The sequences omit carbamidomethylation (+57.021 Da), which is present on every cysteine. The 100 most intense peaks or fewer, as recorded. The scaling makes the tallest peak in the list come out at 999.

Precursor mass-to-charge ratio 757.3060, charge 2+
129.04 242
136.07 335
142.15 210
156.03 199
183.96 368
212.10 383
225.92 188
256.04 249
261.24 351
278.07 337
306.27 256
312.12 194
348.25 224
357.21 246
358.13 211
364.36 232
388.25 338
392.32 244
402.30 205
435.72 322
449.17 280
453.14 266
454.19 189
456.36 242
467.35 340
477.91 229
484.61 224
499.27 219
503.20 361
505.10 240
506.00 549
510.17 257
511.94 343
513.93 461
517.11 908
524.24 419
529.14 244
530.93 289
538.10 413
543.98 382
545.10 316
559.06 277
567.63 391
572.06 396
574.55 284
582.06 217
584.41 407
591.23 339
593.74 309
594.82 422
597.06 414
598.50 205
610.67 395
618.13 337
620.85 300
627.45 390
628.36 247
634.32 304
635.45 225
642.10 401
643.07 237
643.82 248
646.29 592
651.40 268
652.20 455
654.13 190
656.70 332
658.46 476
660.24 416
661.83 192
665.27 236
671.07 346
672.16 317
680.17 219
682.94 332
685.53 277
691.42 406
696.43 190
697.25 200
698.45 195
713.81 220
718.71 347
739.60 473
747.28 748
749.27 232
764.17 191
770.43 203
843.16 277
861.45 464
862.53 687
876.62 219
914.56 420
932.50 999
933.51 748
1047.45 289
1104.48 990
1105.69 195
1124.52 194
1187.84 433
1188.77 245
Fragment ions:
- y4, 388.25
- y5 +E, 517.11
- y6 +E, 646.29
- y7 +T, 747.28
- y8 +N, 861.45
- y9 +A, 932.50
- y10 +D, 1047.45
- y10++, 524.24
- y11 +G, 1104.48
- b5, 582.06
- y5-H2O, 499.27
- y13-H3PO4++, 651.40
- b2-NH3, 212.10
- b3-H3PO4, 312.12
- b4-H2O, 449.17
- b8-H3PO4, 770.43
- y9 M+1, 933.51
Potential peptides:
  NNT(ph)GDANTEEAAAR [high]
Molecular formula: C54H89N20O29P
Theoretical neutral mass: 1512.5842 Da
Share of listed intensity explained: 25%
Backbone bonds with an ion: 8 of 13
From protein: Mitochondrial outer membrane protein OM45 (OM45, P16547)
Position in protein: 205-218

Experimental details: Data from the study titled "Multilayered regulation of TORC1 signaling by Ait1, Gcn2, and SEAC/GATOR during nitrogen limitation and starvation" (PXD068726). This one is from Saccharomyces cerevisiae. Proteins reduced/alkylated (TCEP, iodoacetamide), digested with LysC then trypsin, C18 desalted, phosphopeptides enriched with Ti(IV)-IMAC (flow-through kept for total protein); label-free LC-MS/MS on Orbitrap Fusion Lumos. Digestion protease: trypsin. The experiment used Orbitrap Fusion Lumos as its mass spectrometer. MS2 resolution: low (0.5 m/z tolerance).